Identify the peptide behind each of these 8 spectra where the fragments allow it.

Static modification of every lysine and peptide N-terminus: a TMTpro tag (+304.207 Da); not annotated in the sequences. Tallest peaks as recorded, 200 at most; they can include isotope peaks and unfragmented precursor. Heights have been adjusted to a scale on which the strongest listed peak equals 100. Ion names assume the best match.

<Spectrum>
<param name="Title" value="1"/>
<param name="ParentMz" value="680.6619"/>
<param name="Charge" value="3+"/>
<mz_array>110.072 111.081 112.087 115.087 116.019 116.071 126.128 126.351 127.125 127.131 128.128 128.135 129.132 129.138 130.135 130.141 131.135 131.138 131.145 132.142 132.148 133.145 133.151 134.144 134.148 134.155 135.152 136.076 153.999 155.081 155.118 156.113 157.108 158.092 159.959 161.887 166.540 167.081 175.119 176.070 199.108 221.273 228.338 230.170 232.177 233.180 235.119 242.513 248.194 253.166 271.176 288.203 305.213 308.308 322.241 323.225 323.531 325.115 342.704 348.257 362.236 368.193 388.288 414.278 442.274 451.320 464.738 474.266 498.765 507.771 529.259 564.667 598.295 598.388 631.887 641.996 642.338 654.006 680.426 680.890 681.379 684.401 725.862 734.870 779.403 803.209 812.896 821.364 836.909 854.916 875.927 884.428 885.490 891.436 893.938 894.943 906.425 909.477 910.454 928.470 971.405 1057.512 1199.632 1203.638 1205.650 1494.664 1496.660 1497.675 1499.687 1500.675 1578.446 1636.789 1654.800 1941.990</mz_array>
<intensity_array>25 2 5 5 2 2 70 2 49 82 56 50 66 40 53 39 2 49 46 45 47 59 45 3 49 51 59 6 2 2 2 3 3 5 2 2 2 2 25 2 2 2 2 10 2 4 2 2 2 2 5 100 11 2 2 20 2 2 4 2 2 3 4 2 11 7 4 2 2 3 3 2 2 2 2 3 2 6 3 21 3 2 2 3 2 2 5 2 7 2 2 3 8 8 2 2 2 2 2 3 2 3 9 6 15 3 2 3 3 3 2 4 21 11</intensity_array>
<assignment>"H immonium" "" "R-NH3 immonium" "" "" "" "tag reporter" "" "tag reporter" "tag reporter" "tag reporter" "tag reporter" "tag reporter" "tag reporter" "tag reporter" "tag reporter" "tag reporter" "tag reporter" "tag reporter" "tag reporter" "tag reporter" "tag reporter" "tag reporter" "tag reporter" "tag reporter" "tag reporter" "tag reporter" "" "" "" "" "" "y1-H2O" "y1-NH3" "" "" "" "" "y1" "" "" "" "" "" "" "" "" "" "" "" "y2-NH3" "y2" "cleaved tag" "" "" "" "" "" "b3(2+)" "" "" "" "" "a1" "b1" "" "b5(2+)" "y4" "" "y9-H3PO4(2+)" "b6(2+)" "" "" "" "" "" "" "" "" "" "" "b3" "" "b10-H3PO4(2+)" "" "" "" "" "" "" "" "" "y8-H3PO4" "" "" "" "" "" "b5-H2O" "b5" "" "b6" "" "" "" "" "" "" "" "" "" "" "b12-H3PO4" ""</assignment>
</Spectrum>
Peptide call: HIEEDEVRSS(+79.97)ADLR (confidence 60%); or HIEEDEVRS(+79.97)SADLR (confidence 40%)
These differ only in where the modification sits.

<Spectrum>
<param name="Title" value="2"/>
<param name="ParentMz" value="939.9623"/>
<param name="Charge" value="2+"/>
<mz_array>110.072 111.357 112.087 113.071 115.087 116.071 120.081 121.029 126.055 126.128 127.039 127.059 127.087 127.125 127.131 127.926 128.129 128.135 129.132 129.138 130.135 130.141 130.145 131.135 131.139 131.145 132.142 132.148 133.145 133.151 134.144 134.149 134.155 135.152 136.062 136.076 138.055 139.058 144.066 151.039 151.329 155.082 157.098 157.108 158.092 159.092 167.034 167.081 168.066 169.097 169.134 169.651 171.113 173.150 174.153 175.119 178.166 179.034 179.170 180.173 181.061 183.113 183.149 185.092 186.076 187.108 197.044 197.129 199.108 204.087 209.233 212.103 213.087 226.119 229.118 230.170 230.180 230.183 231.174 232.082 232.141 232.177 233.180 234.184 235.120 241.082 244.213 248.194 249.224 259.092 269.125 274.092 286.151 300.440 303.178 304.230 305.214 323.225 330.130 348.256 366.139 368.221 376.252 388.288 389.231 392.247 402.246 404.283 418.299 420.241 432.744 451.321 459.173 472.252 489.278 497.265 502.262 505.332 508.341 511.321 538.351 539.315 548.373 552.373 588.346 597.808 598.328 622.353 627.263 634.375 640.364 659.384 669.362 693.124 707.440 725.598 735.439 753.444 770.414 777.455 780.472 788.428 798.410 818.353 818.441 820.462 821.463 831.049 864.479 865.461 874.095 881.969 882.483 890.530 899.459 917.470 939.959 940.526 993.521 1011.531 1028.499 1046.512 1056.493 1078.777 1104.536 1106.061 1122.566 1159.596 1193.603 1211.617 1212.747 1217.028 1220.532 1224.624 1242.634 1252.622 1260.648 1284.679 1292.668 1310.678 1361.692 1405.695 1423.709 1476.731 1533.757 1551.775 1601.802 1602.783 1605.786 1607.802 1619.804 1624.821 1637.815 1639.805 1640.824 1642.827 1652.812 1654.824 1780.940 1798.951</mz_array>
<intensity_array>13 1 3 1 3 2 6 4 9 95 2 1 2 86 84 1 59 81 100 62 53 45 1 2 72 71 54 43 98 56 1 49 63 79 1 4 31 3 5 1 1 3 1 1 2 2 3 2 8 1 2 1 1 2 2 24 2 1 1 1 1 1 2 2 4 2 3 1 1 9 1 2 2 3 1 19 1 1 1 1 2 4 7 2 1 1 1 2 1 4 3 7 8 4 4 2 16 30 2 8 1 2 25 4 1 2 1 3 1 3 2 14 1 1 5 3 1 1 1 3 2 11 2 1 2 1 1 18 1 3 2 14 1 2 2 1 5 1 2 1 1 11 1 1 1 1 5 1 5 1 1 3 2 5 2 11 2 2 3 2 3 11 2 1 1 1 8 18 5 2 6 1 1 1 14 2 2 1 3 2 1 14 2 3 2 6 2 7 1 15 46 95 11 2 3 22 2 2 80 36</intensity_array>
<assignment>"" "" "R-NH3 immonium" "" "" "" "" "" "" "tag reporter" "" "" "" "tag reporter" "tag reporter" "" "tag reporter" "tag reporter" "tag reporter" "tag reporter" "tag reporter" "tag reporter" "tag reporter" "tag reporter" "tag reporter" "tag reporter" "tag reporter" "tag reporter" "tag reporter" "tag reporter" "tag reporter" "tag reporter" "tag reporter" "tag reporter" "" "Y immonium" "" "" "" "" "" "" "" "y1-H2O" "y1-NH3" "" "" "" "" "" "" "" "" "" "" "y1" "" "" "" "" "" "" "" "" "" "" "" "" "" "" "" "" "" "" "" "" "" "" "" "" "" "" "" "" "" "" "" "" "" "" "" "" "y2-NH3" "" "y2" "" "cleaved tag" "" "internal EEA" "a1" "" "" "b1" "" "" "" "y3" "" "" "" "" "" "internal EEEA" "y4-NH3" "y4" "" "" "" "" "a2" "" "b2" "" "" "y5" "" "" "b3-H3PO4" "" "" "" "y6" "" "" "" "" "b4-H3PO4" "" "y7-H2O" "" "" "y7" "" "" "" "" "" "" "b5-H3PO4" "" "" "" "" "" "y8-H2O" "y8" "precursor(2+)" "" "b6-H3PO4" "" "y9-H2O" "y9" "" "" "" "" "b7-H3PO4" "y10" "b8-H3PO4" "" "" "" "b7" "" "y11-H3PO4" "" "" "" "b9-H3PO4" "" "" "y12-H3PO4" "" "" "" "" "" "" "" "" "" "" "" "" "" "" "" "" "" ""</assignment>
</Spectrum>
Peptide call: AYT(+79.97)LEEEAVSVQR (confidence 99%)
Monoisotopic mass: 1877.9097 Da
Explained intensity: 69%

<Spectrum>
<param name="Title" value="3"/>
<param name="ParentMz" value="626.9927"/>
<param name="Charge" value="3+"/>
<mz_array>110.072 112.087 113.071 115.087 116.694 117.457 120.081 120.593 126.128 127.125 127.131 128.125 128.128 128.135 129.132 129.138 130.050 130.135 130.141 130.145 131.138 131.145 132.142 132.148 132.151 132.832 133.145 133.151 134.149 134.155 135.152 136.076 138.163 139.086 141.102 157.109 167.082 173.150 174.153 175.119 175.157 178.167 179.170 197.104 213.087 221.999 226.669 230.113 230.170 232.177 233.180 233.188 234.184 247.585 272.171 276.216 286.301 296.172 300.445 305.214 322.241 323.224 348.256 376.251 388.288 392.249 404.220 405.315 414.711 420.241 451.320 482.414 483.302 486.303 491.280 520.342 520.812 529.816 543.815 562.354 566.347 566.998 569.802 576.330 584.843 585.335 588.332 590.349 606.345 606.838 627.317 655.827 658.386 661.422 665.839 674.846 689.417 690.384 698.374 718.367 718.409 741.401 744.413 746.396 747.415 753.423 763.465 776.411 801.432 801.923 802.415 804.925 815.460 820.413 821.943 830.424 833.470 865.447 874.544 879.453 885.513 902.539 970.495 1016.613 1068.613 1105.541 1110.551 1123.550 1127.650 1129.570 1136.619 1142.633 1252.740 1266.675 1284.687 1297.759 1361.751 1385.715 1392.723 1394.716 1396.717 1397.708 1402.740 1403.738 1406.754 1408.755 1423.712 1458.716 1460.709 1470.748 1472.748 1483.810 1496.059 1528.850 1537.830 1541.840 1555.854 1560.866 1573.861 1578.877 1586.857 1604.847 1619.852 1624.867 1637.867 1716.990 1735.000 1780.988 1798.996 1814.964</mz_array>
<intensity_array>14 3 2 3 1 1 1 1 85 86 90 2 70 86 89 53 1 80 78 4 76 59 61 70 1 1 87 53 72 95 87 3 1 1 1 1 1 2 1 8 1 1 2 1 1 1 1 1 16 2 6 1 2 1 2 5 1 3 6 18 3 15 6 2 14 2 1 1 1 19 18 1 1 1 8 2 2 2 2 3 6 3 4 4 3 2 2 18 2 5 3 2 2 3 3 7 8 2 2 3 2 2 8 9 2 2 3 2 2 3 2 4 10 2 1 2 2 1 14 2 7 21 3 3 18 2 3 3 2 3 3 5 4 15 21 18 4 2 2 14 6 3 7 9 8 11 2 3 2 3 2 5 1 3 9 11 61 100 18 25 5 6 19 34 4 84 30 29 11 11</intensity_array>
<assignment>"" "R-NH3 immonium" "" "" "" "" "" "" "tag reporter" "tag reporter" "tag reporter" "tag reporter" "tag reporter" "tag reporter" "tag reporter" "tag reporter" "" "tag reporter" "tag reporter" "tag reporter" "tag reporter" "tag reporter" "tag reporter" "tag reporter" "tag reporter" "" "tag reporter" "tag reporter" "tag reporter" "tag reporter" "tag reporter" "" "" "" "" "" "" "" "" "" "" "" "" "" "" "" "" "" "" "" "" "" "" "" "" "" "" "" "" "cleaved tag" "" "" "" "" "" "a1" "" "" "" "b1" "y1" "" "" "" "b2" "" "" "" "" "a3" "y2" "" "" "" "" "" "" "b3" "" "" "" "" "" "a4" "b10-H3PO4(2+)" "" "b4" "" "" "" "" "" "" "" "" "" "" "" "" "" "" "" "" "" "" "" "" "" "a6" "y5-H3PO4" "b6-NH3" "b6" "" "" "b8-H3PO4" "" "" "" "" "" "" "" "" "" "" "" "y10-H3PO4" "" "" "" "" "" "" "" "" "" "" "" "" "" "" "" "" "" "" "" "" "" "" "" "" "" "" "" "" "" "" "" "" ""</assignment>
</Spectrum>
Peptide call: DAVVGRPS(+79.97)M(+15.99)DK (confidence 90%)
Monoisotopic mass: 1877.9567 Da
Explained intensity: 64%

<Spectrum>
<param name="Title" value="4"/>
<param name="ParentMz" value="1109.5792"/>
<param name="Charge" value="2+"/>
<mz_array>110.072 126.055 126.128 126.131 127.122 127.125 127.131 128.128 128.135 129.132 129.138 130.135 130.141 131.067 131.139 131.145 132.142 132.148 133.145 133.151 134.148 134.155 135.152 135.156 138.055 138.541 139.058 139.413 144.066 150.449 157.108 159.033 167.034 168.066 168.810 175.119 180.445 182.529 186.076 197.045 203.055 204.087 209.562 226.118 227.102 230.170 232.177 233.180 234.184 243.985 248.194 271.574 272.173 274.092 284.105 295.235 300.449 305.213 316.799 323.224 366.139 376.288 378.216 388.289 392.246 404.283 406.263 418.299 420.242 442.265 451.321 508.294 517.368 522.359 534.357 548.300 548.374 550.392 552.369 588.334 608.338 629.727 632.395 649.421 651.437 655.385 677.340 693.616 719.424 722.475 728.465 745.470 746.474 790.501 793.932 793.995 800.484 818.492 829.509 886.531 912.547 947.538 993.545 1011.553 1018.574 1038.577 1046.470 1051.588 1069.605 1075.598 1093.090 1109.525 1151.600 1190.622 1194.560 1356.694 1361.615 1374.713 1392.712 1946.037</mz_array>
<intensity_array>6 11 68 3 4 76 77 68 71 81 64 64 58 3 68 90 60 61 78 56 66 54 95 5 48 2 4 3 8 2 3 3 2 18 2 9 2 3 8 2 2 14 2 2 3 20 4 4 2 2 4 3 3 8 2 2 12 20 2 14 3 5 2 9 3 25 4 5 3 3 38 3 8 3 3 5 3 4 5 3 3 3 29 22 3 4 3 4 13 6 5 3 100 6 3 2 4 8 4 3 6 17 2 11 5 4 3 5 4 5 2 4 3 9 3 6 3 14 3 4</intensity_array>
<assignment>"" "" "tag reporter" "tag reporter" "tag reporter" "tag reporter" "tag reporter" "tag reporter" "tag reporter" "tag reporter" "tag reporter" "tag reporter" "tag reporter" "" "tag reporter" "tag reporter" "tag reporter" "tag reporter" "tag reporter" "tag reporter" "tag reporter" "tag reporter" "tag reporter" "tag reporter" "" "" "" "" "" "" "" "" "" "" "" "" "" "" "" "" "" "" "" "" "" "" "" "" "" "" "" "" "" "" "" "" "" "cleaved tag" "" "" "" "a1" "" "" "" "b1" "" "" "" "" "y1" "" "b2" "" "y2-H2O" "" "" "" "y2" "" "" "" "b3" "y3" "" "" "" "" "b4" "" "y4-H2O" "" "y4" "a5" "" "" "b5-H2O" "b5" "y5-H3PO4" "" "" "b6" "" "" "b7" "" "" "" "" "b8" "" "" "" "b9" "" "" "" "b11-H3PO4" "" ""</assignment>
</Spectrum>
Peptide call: VLDSVEAGDTT(+79.97)PPTK (confidence 90%); or VLDSVEAGDT(+79.97)TPPTK (confidence 10%)
These differ only in where the modification sits.
Monoisotopic mass: 2217.1427 Da
Explained intensity: 80%

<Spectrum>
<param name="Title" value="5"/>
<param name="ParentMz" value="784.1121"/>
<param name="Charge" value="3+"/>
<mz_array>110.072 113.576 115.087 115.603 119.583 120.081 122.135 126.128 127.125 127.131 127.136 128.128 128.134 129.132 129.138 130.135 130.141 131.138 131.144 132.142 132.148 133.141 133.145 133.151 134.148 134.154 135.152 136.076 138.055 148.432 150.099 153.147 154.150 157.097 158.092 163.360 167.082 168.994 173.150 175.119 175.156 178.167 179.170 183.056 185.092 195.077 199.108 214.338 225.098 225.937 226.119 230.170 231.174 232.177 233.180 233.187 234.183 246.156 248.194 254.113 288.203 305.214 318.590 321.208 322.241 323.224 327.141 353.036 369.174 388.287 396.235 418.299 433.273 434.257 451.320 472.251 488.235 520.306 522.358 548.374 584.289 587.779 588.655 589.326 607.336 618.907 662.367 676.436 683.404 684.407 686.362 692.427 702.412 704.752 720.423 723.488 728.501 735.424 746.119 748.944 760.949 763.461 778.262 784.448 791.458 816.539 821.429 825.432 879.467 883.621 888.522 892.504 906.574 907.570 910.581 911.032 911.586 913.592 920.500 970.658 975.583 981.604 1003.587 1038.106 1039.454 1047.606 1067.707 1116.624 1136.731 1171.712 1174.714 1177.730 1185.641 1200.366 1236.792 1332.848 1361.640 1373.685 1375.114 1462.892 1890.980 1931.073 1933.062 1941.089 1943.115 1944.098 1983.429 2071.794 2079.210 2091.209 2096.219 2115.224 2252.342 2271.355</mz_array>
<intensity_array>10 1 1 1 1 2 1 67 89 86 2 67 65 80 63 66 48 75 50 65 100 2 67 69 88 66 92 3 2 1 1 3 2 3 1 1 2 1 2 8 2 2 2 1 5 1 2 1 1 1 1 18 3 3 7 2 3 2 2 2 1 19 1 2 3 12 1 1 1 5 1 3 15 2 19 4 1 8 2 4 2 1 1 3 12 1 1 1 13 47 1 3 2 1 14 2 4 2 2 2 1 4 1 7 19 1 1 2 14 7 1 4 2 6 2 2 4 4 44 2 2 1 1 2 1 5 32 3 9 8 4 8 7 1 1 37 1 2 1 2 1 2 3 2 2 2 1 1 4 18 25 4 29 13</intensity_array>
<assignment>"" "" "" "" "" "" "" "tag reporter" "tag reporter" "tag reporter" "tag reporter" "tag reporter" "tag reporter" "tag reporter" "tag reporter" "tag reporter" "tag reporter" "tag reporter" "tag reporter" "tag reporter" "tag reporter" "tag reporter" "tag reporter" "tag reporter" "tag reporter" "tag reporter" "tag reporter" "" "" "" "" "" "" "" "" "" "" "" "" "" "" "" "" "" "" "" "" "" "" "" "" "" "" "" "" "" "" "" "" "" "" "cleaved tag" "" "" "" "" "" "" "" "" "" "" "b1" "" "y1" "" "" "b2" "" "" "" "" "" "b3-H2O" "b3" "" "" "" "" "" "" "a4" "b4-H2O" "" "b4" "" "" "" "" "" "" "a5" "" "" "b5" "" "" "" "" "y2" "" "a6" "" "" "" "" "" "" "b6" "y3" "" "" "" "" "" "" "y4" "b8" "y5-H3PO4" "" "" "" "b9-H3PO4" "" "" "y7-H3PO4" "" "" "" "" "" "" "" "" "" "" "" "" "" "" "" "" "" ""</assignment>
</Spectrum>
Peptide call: QSSLAEPVS(+79.97)PSKK (confidence 99%)
Monoisotopic mass: 2349.3127 Da
Explained intensity: 78%

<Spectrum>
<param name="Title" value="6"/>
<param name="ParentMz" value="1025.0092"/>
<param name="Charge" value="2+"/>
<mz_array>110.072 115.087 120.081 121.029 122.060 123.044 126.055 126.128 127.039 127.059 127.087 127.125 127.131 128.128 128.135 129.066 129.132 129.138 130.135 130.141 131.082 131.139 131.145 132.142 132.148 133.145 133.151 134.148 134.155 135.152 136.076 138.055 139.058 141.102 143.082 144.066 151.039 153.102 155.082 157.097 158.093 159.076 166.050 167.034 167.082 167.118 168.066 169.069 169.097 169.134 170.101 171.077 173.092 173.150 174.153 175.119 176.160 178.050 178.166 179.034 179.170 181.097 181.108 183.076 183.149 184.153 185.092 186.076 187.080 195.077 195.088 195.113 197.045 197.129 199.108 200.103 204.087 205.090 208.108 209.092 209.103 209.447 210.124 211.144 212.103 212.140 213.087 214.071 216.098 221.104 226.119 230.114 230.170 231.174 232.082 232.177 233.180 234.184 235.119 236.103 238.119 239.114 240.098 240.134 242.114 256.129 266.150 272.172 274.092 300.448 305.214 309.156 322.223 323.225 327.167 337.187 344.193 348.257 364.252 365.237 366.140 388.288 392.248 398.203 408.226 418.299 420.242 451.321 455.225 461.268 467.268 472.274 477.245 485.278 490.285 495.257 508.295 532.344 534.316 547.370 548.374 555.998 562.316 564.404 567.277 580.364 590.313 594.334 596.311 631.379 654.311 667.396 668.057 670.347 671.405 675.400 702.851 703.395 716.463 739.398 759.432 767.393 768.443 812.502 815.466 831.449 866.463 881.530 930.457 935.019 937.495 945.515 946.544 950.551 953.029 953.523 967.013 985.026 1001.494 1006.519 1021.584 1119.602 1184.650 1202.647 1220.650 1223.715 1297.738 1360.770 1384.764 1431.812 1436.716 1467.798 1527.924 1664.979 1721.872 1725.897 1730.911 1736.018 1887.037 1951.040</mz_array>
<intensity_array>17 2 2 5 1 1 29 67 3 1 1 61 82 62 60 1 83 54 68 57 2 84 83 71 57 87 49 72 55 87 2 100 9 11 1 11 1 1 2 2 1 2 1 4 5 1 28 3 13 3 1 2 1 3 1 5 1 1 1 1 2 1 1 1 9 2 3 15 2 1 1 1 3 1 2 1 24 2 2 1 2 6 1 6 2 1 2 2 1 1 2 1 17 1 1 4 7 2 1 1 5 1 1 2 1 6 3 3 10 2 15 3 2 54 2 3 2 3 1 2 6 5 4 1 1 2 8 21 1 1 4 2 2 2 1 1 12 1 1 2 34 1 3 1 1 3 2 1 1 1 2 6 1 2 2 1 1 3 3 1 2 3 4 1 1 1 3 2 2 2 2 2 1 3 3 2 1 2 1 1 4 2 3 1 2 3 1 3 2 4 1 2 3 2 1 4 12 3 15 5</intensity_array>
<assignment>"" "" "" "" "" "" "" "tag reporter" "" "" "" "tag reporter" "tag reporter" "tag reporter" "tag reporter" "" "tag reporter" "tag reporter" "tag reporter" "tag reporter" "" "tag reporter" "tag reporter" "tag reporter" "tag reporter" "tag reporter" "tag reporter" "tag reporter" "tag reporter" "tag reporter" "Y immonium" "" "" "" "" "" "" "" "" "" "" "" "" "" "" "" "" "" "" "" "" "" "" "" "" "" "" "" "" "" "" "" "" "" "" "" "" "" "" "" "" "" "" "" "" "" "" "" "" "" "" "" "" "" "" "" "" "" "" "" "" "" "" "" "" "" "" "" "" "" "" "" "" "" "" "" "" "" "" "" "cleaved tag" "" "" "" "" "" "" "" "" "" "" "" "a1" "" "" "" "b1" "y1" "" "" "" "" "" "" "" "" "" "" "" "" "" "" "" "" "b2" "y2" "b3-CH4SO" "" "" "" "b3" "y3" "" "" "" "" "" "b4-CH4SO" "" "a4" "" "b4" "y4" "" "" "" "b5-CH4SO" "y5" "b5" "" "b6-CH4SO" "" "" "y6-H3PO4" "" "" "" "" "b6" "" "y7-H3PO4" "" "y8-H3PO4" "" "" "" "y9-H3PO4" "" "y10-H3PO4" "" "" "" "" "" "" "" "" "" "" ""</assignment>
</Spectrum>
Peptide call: DM(+15.99)SLYAS(+79.97)LTSEK (confidence 90%)
Monoisotopic mass: 2048.0034 Da
Explained intensity: 66%

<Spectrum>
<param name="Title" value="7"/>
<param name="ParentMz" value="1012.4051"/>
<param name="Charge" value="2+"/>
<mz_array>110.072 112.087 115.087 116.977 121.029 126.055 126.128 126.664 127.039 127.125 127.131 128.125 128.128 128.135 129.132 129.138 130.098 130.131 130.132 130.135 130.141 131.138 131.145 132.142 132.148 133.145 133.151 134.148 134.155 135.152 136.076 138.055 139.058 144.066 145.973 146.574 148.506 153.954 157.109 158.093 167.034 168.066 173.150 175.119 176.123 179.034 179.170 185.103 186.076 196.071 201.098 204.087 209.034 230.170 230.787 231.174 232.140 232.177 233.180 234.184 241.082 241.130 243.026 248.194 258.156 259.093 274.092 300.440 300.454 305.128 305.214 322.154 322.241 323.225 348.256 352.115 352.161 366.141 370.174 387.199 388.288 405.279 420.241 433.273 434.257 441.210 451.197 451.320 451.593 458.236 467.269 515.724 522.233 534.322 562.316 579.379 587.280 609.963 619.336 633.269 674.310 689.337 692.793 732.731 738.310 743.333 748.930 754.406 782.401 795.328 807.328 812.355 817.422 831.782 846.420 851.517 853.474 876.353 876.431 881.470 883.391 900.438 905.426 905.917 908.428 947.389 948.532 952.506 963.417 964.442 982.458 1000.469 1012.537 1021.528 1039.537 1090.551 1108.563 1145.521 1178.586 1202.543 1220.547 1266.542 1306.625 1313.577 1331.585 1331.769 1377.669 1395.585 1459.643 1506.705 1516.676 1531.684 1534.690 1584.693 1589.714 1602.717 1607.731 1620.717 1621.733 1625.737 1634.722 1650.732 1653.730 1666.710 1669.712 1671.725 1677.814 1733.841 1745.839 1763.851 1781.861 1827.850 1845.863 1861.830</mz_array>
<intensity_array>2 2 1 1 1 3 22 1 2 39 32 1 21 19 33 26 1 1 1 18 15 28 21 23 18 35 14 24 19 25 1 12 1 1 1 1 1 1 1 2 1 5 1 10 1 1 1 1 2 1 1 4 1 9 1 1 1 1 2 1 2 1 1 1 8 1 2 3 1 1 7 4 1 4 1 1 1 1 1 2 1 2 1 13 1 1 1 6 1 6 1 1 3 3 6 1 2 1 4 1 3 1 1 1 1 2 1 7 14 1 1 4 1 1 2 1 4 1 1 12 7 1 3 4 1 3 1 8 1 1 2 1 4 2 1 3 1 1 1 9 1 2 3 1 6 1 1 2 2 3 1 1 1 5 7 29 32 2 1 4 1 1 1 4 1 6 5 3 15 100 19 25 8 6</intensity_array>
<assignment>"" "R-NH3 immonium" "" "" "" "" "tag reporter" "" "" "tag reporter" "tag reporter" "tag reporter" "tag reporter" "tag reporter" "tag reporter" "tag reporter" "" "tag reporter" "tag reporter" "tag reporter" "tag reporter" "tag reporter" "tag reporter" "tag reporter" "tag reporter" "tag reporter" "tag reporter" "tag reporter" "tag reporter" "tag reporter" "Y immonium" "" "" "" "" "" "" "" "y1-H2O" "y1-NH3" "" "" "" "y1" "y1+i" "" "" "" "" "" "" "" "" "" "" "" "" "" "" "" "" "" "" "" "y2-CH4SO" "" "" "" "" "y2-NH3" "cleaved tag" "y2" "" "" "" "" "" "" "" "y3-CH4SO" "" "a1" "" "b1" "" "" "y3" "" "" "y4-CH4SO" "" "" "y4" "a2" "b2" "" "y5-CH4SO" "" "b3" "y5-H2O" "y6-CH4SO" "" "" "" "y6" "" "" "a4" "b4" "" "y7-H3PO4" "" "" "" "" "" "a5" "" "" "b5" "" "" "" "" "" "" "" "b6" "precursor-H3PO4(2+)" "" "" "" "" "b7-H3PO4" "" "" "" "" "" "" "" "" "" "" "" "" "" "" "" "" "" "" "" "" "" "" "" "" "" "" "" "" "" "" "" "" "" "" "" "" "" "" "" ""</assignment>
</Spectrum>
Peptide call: QEGYVAS(+79.97)S(+79.97)SEAEM(+15.99)R (confidence 65%); or QEGYVASS(+79.97)S(+79.97)EAEM(+15.99)R (confidence 30%)
These differ only in where the modification sits.

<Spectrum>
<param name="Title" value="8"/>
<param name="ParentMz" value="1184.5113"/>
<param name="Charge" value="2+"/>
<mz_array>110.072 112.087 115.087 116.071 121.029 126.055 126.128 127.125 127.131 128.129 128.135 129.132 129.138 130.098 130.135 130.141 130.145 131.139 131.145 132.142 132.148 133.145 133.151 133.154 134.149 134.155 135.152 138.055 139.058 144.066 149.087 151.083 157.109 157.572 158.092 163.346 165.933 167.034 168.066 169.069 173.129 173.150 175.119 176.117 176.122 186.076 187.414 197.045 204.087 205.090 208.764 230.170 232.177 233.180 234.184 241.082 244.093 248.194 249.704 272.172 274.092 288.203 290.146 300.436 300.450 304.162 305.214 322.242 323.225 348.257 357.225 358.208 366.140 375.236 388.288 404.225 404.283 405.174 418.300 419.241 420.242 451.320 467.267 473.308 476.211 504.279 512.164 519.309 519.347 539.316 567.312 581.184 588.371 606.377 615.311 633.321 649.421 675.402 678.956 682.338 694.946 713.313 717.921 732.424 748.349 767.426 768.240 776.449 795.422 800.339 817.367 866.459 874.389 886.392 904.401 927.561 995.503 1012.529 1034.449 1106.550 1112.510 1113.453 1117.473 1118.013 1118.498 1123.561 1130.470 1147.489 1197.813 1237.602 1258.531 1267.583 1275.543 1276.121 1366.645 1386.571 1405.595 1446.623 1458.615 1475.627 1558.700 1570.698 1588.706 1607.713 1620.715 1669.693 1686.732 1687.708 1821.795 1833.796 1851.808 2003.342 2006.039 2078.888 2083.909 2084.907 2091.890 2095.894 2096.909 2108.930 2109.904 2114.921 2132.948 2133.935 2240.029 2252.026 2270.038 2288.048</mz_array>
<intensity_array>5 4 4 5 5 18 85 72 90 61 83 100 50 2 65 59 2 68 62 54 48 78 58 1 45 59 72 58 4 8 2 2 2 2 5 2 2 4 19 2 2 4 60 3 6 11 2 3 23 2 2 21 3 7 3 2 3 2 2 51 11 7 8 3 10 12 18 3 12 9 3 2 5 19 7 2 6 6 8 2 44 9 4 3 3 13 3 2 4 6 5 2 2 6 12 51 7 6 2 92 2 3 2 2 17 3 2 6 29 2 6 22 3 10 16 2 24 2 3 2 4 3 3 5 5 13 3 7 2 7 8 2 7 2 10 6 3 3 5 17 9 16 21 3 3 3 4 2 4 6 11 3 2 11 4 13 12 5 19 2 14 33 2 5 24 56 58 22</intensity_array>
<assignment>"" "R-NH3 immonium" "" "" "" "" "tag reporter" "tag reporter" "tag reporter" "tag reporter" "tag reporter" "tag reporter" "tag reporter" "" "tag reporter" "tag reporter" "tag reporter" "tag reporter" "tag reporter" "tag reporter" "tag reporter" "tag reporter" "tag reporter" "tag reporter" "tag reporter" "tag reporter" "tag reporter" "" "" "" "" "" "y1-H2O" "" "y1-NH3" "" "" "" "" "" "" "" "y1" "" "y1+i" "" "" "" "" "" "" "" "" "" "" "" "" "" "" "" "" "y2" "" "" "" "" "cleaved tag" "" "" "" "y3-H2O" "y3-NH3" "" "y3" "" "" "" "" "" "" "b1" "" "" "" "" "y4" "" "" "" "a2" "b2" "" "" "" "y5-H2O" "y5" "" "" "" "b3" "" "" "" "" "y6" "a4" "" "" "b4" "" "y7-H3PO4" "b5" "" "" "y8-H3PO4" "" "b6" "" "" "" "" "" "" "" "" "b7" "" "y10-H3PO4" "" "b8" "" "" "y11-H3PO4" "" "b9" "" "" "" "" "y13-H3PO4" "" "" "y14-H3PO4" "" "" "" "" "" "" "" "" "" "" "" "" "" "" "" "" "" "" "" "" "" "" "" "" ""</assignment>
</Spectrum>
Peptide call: DFDIAEQNESS(+79.97)DEESLR (confidence 90%); or DFDIAEQNES(+79.97)SDEESLR (confidence 10%)
These differ only in where the modification sits.
Monoisotopic mass: 2367.0076 Da
Explained intensity: 67%

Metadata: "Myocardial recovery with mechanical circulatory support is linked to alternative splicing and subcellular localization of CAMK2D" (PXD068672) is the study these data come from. Sample source (organism): Homo sapiens. The study looks for molecular signatures of myocardial recovery after left ventricular assist device (LVAD) support in heart failure. Paired pre- and post-LVAD left ventricular samples from responders and non-responders, plus non-failing control hearts, were profiled by TMTpro quantitative proteomics and phosphoproteomics. Proteins were digested with trypsin. Instrument: Q Exactive HF-X. Fragment peaks have been charge-reduced to 1+ wherever their charge could be determined.